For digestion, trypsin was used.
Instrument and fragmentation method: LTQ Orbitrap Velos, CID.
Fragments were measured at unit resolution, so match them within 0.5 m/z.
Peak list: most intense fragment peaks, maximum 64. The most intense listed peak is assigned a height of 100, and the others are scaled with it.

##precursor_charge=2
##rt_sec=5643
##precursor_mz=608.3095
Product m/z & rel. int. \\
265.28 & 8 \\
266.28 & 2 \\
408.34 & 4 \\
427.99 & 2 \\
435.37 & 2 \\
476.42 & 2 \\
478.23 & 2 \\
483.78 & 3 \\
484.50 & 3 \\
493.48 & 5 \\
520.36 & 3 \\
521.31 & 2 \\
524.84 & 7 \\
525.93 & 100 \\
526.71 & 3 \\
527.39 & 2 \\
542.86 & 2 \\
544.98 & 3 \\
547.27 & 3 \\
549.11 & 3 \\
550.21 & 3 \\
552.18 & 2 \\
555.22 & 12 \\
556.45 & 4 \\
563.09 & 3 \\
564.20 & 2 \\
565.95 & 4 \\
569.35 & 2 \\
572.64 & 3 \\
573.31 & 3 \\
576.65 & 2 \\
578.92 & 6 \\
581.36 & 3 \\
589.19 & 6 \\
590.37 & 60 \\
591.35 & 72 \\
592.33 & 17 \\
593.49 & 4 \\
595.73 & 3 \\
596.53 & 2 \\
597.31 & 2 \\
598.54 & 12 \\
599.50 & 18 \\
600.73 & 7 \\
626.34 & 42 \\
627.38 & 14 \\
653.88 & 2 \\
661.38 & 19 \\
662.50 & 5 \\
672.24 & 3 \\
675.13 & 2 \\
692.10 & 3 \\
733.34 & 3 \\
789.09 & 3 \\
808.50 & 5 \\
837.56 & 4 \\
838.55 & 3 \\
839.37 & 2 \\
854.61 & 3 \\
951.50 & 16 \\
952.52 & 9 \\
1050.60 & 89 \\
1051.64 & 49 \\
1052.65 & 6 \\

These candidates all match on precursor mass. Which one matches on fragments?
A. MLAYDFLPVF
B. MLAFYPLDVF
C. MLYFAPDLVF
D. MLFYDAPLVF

Answer: C (MLYFAPDLVF). Matching the b and y ions to the spectrum gives 4 for A, 6 for B, 11 for C and 6 for D.

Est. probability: 99%
Matched peaks: 265.28 y2 | 590.37 y5 | 661.38 y6 | 808.50 y7 | 408.34 b3 | 555.22 b4 | 626.34 b5 | 951.50 b8 | 1050.60 b9 | 599.50 parent-H2O++ | 627.38 b5 13C | 662.50 y6 13C | 952.52 b8 13C | 1051.64 b9 13C